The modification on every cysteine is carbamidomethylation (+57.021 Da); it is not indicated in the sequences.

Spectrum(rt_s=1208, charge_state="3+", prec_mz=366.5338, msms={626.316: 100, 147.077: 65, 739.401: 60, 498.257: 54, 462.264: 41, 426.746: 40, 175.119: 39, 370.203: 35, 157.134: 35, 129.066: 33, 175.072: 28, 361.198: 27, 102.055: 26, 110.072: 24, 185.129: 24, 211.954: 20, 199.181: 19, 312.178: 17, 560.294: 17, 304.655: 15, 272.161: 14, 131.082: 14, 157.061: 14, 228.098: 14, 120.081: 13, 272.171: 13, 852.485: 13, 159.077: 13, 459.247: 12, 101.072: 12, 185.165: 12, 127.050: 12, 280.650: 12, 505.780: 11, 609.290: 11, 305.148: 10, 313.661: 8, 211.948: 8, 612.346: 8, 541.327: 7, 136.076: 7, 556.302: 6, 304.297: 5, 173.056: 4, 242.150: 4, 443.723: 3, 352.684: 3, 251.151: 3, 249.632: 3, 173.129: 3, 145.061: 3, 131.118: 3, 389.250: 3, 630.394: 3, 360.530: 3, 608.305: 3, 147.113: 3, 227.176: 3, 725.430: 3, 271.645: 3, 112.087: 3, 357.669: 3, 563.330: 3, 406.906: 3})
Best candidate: SSALIQHWR (near certain)
Mods: none | Formula: C49H76N16O13 | Monoisotopic mass: 1096.5778 Da | Source protein: Zinc finger protein 132 (ZNF132, P52740) | Position in protein: 415-423 | Observed mass: 1096.580 Da
Fragment assignments: 101.072: imm. Q; 110.072: imm. H; 112.087: imm. R-NH3; 131.082: int. SA-CO; 147.077: a2; 157.061: b2-H2O; 157.134: int. AL-CO; 159.077: int. SA; 175.072: b2; 175.119: y1; 185.129: int. AL; 199.181: int. LI-CO; 227.176: int. LI; 228.098: b3-H2O; 242.150: int. IQ; 249.632: y3 2+; 272.161: int. SAL; 305.148: y4-NH3 2+; 313.661: y4 2+; 360.530: parent-H2O 3+; 361.198: y2; 370.203: y5 2+; 426.746: y6 2+; 462.264: y7 2+; 498.257: y3; 505.780: y8 2+; 608.305: y4-H2O; 609.290: y4-NH3; 626.316: y4; 739.401: y5; 852.485: y6

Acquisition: Species sampled: Homo sapiens. Conditions of this sample: strain: U2OS; material: cells; method: Q Exactive HF; fraction: F6. Proteins were subjected to digestion with trypsin. Fragmentation mode: HCD.